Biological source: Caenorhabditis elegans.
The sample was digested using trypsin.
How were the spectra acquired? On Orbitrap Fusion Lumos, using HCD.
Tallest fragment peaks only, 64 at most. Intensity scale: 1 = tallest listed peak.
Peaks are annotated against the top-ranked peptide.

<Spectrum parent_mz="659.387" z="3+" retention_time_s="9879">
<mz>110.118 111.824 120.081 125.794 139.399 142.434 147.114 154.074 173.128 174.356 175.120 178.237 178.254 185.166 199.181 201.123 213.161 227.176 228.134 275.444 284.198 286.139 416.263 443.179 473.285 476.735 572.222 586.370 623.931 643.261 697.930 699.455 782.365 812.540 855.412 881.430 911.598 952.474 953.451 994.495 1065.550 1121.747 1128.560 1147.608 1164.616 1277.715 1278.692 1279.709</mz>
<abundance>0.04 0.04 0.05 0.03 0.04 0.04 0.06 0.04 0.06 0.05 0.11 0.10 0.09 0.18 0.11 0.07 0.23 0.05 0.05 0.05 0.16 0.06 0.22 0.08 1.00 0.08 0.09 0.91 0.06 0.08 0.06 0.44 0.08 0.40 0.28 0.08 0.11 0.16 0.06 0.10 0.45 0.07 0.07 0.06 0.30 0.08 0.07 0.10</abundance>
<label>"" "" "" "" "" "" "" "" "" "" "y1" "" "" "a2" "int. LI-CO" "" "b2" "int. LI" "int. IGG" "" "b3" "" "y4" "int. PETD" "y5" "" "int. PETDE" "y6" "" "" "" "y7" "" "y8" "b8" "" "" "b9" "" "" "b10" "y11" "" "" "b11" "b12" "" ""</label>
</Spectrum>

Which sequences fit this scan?
LVAPETDEPLVLIIGGIAR
Conf.: confident, 99%

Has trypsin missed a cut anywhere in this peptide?
Zero missed sites.

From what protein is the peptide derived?
Ribosomal RNA small subunit methyltransferase nep-1 (emg-1, Q9XX15), residues 174 to 192.